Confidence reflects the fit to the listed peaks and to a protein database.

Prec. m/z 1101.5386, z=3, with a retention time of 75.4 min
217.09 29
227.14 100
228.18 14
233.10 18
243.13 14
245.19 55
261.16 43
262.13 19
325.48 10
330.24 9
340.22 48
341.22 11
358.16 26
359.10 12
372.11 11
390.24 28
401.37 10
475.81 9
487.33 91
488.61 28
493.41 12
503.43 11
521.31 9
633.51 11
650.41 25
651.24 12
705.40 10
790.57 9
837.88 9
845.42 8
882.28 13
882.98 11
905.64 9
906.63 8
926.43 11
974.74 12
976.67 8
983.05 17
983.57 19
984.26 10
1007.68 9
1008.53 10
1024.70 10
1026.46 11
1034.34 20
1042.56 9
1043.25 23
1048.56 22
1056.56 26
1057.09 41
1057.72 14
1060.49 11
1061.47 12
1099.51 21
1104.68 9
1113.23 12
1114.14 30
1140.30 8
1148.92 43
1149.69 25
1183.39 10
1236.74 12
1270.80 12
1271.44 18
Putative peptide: KNEETGWNTPIHVDAASGGFIAPFIYPELE
Probability correct: 99%
Chemical formula: C152H220N36O47
Calculated monoisotopic mass: 3301.5932 Da
Precursor mass error: +0.2 ppm
Cleavages seen: 12 of 29
Precursor neutral mass: 3301.594 Da
Specificity: one end was not made by the enzyme
Stretches of unproven order: K1-N2, E3-G6, N8-T9, P10-S17, I21-A22, P23-I25, L29-E30
Fragment assignments:
- 243.13: b2
- 261.16: y2
- 330.24: b6^2
- 372.11: b3 or y3-H2O
- 390.24: y3
- 487.33: y4
- 650.41: y5
- 651.24: y5 M+1
- 845.42: b7
- 926.43: b17^2
- 983.05: b19^2
- 1007.68: y8
- 1042.56: b9-H2O
- 1056.56: b20^2
- 1060.49: b9
- 1113.23: b21^2 or y21-H2O^2
- 1148.92: b22^2
- 1270.80: b24^2 or b11

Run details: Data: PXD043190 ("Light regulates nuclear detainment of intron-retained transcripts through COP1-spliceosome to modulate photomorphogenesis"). Species of origin: Arabidopsis thaliana. Recorded for this sample: genotype: DCS4 overexpression (Flag tag); treatment: immunoprecipitation bait DCS4 (Flag tag). Proteolysis was carried out with trypsin. Instrument = Orbitrap Fusion; fragmentation = HCD. Fragment tolerance: 0.5 m/z.